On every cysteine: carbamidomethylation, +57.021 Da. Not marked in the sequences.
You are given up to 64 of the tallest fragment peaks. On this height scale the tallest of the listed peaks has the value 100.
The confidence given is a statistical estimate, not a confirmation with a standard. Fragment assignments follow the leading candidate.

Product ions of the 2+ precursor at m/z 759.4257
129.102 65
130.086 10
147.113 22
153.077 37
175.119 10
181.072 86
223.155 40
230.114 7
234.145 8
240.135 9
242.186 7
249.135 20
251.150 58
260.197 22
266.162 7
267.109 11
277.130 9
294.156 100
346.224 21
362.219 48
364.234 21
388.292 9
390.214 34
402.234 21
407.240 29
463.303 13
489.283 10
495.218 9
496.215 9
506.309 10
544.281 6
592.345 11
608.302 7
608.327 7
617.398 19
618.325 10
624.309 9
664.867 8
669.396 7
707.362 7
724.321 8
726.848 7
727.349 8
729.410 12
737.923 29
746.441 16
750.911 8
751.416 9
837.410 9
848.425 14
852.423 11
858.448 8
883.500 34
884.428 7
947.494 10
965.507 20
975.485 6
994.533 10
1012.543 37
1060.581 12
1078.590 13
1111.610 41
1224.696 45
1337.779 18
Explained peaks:
* 147.113 = y1+ +K
* 260.197 = y2+ +L
* 388.292 = y3+ +K
* 617.398 = y5+ +TQ
* 746.441 = y6+ +E
* 883.500 = y7+ +H
* 1012.543 = y8+ +E
* 1111.610 = y9+ +V
* 1224.696 = y10+ +L
* 1337.779 = y11+ +L
* 669.396 = y11++
* 181.072 = b1+ +[Carbamyl]-H
* 294.156 = b2+ +L
* 407.240 = b3+ +L
* 506.309 = b4+ +V
* 129.102 = y1-H2O+
* 130.086 = y1-NH3+
* 242.186 = y2-H2O+
* 729.410 = y6-NH3+
* 994.533 = y8-H2O+
* 153.077 = a1+
* 266.162 = a2+
* 750.911 = parent-NH3++
* 230.114 = internal TQ
* 267.109 = internal EH
* 495.218 = internal VEHE
* 496.215 = internal HETQ
* 751.416 = parent-NH3++ 13C
Candidate sequences:
  [Carbamyl]-HLLVEHETQKLK, confident
Modifications: carbamylation on the N-terminus
Elemental formula: C67H112N20O20
Mass error: +0.4 ppm
Intensity explained: 56%
Bond coverage: 10 of 11
Measured neutral mass: 1516.837 Da

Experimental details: Species: Homo sapiens. Conditions of this sample: clinical group: histologically normal; time: adult; material: natural killer cells; extract: basic reversed-phase peptide fractionation; method: basic reversed-phase fractionation, LTQ Orbitrap Elite; fraction: 27. Fragmentation technique: HCD.